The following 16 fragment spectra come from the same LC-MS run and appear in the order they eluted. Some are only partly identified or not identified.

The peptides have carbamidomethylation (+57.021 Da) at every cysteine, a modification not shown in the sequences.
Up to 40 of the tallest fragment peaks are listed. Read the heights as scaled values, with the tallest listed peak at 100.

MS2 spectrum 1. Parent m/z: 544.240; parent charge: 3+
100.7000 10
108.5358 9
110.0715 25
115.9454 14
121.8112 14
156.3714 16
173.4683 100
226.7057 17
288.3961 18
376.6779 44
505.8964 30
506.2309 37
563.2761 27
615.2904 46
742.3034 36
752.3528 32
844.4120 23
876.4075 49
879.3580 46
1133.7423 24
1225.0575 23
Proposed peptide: DDREPEHHDRPPM (prob. 0.85)
Formula: C66H99N23O24S | Theoretical neutral mass: 1629.6954 Da | Cleavages seen: 4 of 12 | Protein match: Carboxypeptidase (cpy1, B6JZ44) | Specificity: one end was not made by the enzyme | Order not fixed by the main ion series: D2-E6, D9-M13
Annotation: 110.0715 is Imm-H, 376.6779 is y6^2+, 505.8964 is y12^3+, 506.2309 is y12^3+ isotope, 615.2904 is y5, 742.3034 is b6, 752.3528 is y6, 879.3580 is b7

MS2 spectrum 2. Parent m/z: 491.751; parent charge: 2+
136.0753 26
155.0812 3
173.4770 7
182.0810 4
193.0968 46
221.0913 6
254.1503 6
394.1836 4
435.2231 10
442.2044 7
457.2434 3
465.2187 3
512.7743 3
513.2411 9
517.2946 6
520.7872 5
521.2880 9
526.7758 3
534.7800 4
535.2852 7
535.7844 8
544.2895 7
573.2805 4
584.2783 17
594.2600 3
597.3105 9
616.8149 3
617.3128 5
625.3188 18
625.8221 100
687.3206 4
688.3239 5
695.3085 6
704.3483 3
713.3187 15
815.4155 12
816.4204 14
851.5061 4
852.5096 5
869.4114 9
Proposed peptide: LGVEAAGGHAT (prob. 0.90)
Formula: C41H67N13O15 | Theoretical neutral mass: 981.4880 Da | Cleavages seen: 5 of 10 | Protein match: Ubiquitinated histone-like protein Uhp1 (obr1, B6K0X9) | Specificity: one end was not made by the enzyme | Order not fixed by the main ion series: G2-V3, G7-T11
Annotation: 442.2044 is y5, 513.2411 is y6, 584.2783 is y7, 695.3085 is y8-H2O, 713.3187 is y8, 869.4114 is y10

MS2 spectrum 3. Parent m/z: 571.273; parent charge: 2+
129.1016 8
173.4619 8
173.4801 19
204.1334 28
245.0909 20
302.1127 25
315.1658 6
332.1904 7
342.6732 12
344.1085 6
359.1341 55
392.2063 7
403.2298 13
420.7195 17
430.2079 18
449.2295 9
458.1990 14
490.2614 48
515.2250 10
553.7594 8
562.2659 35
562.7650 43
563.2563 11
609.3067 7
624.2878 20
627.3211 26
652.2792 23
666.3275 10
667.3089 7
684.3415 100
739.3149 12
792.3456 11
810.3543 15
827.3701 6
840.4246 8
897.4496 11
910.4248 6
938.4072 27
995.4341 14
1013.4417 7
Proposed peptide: FN(-nh3)GGVGHSAQGK (prob. 0.75)
Annotation: 129.1016 is y1-H2O, 204.1334 is y2, 245.0909 is b2, 302.1127 is b3, 315.1658 is y3-NH3, 332.1904 is y3, 342.6732 is y7^2+, 359.1341 is b4, 392.2063 is y8^2+, 403.2298 is y4, 420.7195 is y9^2+, 430.2079 is a5, 449.2295 is y10^2+, 458.1990 is b5, 490.2614 is y5, 515.2250 is b6, 562.2659 is p-H2O^2+, 562.7650 is p-NH3^2+, 609.3067 is y6-H2O, 624.2878 is a7, 627.3211 is y6, 652.2792 is b7, 666.3275 is y7-H2O, 667.3089 is y7-NH3, 684.3415 is y7, 739.3149 is b8, 792.3456 is b9-H2O, 810.3543 is b9, 840.4246 is y9, 897.4496 is y10, 938.4072 is b10, 995.4341 is b11

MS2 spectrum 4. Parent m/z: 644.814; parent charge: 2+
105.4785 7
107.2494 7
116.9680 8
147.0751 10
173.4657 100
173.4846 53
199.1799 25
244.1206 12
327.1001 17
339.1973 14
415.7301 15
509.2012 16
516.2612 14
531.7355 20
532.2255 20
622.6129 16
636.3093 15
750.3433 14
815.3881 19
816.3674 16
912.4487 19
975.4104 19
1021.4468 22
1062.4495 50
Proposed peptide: ILSCANNFHGR (prob. 0.90)
Formula: C54H85N19O16S | Theoretical neutral mass: 1287.6142 Da | Cleavages seen: 4 of 10 | Protein match: Ornithine aminotransferase (car2, B6JVS7) | Specificity: one end was not made by the enzyme | Order not fixed by the main ion series: A5-N7, F8-R11
Annotation: 199.1799 is a2, 516.2612 is y4, 531.7355 is y9^2+, 636.3093 is p-NH3^2+, 815.3881 is y7, 975.4104 is y8, 1062.4495 is y9

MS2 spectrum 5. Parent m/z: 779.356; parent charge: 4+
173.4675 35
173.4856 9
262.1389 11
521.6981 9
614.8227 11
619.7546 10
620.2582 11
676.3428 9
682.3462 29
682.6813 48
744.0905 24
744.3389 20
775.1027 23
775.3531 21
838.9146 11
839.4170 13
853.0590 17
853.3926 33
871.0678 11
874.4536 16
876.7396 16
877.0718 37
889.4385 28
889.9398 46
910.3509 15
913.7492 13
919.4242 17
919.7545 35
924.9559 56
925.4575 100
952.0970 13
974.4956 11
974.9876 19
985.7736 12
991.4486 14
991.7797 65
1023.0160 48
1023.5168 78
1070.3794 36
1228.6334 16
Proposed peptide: AASEQAGEGSCPVATSSHHPEKPTSVLDDK with a sodium ion in place of a proton (+21.982 Da) (unlocalised) (prob. 0.40)
Annotation: 262.1389 is y2, 614.8227 is y11^2+, 676.3428 is y6, 682.3462 is y19^3+, 682.6813 is y19^3+ isotope, 775.1027 is p-NH3^4+, 775.3531 is p-NH3^4+ isotope, 838.9146 is y15^2+, 839.4170 is y15^2+ isotope, 853.0590 is y24^3+, 853.3926 is y24^3+ isotope, 874.4536 is y8, 876.7396 is y25^3+, 877.0718 is y25^3+ isotope, 889.4385 is y16^2+, 889.9398 is y16^2+ isotope, 910.3509 is b10, 919.4242 is y26^3+, 919.7545 is y26^3+ isotope, 924.9559 is y17^2+, 925.4575 is y17^2+ isotope, 974.4956 is y18^2+, 991.4486 is y28^3+, 1023.0160 is y19^2+, 1023.5168 is y19^2+ isotope, 1070.3794 is b11, 1228.6334 is y11

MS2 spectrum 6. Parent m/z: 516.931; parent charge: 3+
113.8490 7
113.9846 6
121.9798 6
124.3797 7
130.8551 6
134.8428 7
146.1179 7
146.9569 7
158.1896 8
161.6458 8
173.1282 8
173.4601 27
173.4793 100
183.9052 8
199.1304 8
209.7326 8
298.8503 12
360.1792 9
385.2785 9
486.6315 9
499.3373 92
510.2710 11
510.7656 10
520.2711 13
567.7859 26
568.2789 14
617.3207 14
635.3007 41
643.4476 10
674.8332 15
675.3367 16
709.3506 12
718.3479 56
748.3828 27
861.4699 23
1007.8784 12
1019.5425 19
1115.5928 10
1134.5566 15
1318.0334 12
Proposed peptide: ISDVDGTLLDAHHR (prob. 0.99)
Formula: C65H105N21O23 | Theoretical neutral mass: 1547.7692 Da | Cleavages seen: 9 of 13 | Protein match: Nucleotide-sugar phosphatase (SJAG_04579, B6K773) | Specificity: one end was not made by the enzyme | Order not fixed by the main ion series: G6-T7, A11-R14
Annotation: 173.1282 is a2, 510.2710 is y9^2+, 520.2711 is y4, 567.7859 is y10^2+, 617.3207 is y11^2+, 635.3007 is y5, 674.8332 is y12^2+, 675.3367 is y12^2+ isotope, 709.3506 is y13-H2O^2+, 718.3479 is y13^2+, 748.3828 is y6, 861.4699 is y7, 1019.5425 is y9, 1134.5566 is y10

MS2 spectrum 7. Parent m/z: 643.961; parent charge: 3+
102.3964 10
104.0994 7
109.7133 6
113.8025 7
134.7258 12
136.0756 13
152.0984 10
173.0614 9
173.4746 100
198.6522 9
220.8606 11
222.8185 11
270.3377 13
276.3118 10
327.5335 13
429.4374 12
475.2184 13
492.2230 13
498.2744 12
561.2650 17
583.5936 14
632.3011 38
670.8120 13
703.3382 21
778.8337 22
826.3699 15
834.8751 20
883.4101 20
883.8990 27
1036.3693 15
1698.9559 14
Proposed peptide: YPLEDHVEENAAEEQR picked at isotope +1 (prob. 0.90)
Formula: C81H121N23O32 | Theoretical neutral mass: 1927.8548 Da | Cleavages seen: 6 of 15 | Protein match: 4-aminobutyrate aminotransferase (uga1, B6K481) | Order not fixed by the main ion series: L3-E8, E9-N10, E13-R16
Annotation: 136.0756 is Imm-Y, 492.2230 is b8^2+, 561.2650 is y4, 632.3011 is y5, 703.3382 is y6, 826.3699 is y14-NH3^2+, 834.8751 is y14^2+, 883.4101 is y15^2+

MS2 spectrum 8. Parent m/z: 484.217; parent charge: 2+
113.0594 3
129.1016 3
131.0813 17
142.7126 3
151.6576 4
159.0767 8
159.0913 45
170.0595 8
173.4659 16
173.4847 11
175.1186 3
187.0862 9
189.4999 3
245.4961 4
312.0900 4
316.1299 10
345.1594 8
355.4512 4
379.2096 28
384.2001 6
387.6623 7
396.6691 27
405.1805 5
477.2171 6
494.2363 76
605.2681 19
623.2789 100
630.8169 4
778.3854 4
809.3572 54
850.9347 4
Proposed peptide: SAWEN(deam)GFR (prob. 0.99)
Formula: C43H58N12O14 | Theoretical neutral mass: 966.4195 Da | Cleavages seen: 5 of 7 | Protein match: Multifunctional fusion protein (put2, B6K1X2) | Order not fixed by the main ion series: S1-A2, G6-F7
Annotation: 131.0813 is a2, 159.0767 is b2, 159.0913 is Imm-W, 175.1186 is y1, 316.1299 is int WE, 345.1594 is b3, 379.2096 is y3, 396.6691 is y6-NH3^2+, 405.1805 is y6^2+, 494.2363 is y4, 605.2681 is y5-H2O, 623.2789 is y5, 809.3572 is y6

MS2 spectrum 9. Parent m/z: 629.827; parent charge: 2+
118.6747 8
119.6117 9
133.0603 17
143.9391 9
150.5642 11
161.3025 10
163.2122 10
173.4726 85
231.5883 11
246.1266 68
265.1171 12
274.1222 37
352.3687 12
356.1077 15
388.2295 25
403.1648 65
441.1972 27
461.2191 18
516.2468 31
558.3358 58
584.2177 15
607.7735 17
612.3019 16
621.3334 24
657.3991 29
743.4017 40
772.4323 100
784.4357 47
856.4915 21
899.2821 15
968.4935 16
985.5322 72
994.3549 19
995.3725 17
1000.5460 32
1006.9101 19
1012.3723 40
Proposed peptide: CIELIPSNANK (prob. 0.65)
Annotation: 246.1266 is a2, 274.1222 is b2, 403.1648 is b3, 516.2468 is b4, 743.4017 is y7, 856.4915 is y8, 985.5322 is y9

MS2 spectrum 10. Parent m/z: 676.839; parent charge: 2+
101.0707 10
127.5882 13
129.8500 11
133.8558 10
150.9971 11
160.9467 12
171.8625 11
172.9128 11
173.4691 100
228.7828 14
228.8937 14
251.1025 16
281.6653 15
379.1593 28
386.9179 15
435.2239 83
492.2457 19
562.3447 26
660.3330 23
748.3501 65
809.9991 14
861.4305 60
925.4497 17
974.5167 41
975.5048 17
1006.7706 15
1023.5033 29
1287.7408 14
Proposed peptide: SYQLLANN(deam)VDSK (prob. 0.45); alternatively SYQLLAN(deam)NVDSK (prob. 0.40)
The doubt is over which residue is modified.
Protein match: 40S ribosomal protein S18 (rps18b, B6K1D5)
Annotation for the leading candidate: 101.0707 is Imm-Q, 251.1025 is b2, 379.1593 is b3, 492.2457 is b4, 748.3501 is y7, 861.4305 is y8, 974.5167 is y9

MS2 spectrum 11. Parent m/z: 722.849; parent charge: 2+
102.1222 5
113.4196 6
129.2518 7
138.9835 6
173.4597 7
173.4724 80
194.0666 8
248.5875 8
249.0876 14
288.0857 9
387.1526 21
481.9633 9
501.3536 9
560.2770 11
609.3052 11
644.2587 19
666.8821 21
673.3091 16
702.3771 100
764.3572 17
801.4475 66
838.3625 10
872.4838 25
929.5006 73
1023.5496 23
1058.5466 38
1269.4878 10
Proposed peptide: VGN(deam)DEGAVGEVLER (prob. 0.85)
Formula: C59H97N17O25 | Theoretical neutral mass: 1443.6842 Da | Cleavages seen: 6 of 13 | Protein match: Nucleotide-sugar phosphatase (SJAG_04579, B6K773) | Order not fixed by the main ion series: G2-D4, G9-R14
Annotation: 387.1526 is b4, 644.2587 is b7, 673.3091 is y13^2+, 702.3771 is y6, 801.4475 is y7, 872.4838 is y8, 929.5006 is y9, 1058.5466 is y10

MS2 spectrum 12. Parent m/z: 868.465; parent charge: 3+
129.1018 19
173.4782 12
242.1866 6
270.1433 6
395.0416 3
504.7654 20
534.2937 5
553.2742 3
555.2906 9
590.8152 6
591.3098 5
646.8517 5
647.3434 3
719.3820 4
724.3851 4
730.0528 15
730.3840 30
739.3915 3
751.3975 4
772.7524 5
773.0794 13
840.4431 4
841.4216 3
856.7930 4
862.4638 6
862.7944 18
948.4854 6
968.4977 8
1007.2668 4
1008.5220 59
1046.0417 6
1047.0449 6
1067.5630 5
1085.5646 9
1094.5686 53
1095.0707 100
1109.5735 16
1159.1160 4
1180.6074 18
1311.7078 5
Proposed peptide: SSIKPPVGSDVVSGIATPATHEAINR (prob. 0.90)
Formula: C112H187N33O38 | Theoretical neutral mass: 2602.3715 Da | Cleavages seen: 12 of 25 | Protein match: ATP-dependent 6-phosphofructokinase (pfk1, B6JW37) | Specificity: one end was not made by the enzyme | Order not fixed by the main ion series: S1-I3, P6-D10, S13-G14, P18-A19, H21-R26
Annotation: 242.1866 is int IK, 270.1433 is b3-H2O, 504.7654 is y9^2+, 534.2937 is b11^2+, 555.2906 is y10^2+, 590.8152 is y11^2+, 646.8517 is b14-H2O^2+, 647.3434 is y12^2+, 719.3820 is y14^2+, 739.3915 is y6, 772.7524 is y23^3+, 840.4431 is y7, 862.4638 is p-H2O^3+, 862.7944 is p-NH3^3+, 968.4977 is b10, 1008.5220 is y9, 1046.0417 is y21^2+, 1067.5630 is b11, 1085.5646 is y22-H2O^2+, 1094.5686 is y22^2+, 1095.0707 is y22^2+ isotope, 1109.5735 is y10, 1180.6074 is y11

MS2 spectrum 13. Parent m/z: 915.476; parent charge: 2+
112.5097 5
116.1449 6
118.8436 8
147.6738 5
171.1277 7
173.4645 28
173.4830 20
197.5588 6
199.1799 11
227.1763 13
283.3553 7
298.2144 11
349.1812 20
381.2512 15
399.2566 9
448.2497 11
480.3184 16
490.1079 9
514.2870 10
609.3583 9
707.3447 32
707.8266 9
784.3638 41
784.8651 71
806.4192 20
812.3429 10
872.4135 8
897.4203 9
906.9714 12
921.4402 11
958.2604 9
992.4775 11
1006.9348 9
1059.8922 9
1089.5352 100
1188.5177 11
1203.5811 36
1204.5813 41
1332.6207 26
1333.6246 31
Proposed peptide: IIATVENPADVCVVSSR (prob. 0.99)
Formula: C77H132N22O27S | Theoretical neutral mass: 1828.9353 Da | Cleavages seen: 12 of 16 | Protein match: Small ribosomal subunit protein uS2C (rps0c, B6K2L2) | Order not fixed by the main ion series: C12-V13, S15-R17
Annotation: 199.1799 is a2, 227.1763 is b2, 298.2144 is b3, 349.1812 is y3, 381.2512 is b4-H2O, 399.2566 is b4, 448.2497 is y4, 480.3184 is b5-H2O, 609.3583 is b6-H2O, 707.3447 is y6, 707.8266 is y13-NH3^2+, 806.4192 is y7, 906.9714 is p-NH3^2+, 921.4402 is y8, 992.4775 is y9, 1089.5352 is y10, 1203.5811 is y11, 1204.5813 is y11 isotope, 1332.6207 is y12, 1333.6246 is y12 isotope

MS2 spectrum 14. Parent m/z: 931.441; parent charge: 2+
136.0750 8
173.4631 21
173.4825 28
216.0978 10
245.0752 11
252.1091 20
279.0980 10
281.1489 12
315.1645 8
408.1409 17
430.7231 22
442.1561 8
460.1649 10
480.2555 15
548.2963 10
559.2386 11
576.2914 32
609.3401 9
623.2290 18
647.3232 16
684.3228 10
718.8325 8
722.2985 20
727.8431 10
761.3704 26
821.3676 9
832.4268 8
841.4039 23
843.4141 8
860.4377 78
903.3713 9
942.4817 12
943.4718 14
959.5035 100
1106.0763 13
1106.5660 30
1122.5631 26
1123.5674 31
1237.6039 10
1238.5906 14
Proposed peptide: HNPNIANVVYDESQVY (prob. 0.99)
Formula: C82H120N22O28 | Theoretical neutral mass: 1860.8642 Da | Cleavages seen: 9 of 15 | Protein match: Nucleotide-sugar phosphatase (SJAG_04579, B6K773) | Specificity: one end was not made by the enzyme | Order not fixed by the main ion series: H1-N2, P3-I5, E12-Q14, V15-Y16
Annotation: 136.0750 is Imm-Y, 216.0978 is int SQ, 245.0752 is int DE, 252.1091 is b2, 279.0980 is int YD, 281.1489 is y2, 315.1645 is int SQV, 408.1409 is int YDE, 430.7231 is b8^2+, 460.1649 is int DESQ, 480.2555 is b9^2+, 548.2963 is a5, 576.2914 is b5, 647.3232 is b6, 718.8325 is b13-NH3^2+, 722.2985 is y6-H2O, 761.3704 is b7, 843.4141 is b8-NH3, 860.4377 is b8, 903.3713 is y7, 942.4817 is b9-NH3, 959.5035 is b9, 1122.5631 is b10, 1123.5674 is b10 isotope, 1237.6039 is b11

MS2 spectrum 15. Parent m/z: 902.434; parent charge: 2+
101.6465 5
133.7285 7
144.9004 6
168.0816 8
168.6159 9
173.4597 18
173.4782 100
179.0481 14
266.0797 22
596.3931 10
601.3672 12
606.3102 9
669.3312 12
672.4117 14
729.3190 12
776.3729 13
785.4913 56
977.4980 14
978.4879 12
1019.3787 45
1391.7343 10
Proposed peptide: KPVYLAIPSDSGYFSC (prob. 0.90)
Formula: C83H122N18O25S | Theoretical neutral mass: 1802.8549 Da | Cleavages seen: 6 of 15 | Specificity: one end was not made by the enzyme | Order not fixed by the main ion series: K1-L5, P8-Y13
Annotation: 179.0481 is y1, 266.0797 is y2, 601.3672 is b5, 606.3102 is b12-NH3^2+, 672.4117 is b6, 785.4913 is b7, 1019.3787 is y9, 1391.7343 is b13

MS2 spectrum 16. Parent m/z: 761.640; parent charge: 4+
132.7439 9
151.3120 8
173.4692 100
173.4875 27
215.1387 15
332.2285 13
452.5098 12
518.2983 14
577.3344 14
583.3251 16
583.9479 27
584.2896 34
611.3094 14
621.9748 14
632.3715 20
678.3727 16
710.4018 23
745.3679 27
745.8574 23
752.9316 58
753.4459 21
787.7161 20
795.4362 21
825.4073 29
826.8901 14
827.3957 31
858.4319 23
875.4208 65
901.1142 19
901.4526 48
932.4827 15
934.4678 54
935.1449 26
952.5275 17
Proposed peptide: ELVEVLRDPELPYGEWNAHYSALVSR picked at isotope +1 (prob. 0.90)
Formula: C138H208N36O42 | Theoretical neutral mass: 3041.5247 Da | Cleavages seen: 7 of 25 | Protein match: Acetyl-CoA/biotin carboxylase (cut6, B6K3W9) | Order not fixed by the main ion series: E1-V3, E4-L11, G14-A18, S21-R26
Annotation: 215.1387 is a2, 583.9479 is y15^3+, 632.3715 is y6, 745.3679 is y13^2+, 795.4362 is y7, 826.8901 is y14^2+, 827.3957 is y14^2+ isotope, 875.4208 is y15^2+, 901.1142 is y23^3+, 901.4526 is y23^3+ isotope, 932.4827 is y8

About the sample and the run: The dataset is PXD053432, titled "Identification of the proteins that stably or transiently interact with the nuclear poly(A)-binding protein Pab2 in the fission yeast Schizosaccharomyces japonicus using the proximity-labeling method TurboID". organism=Schizosaccharomyces japonicus. Sample details: material: vegetative cells; genotype: parental strain (untagged); treatment: no bait (parental control); extract: streptavidin enrichment of biotinylated proteins. The peptides result from digestion with trypsin. The measurements used Orbitrap Fusion as the mass spectrometer and HCD for fragmentation.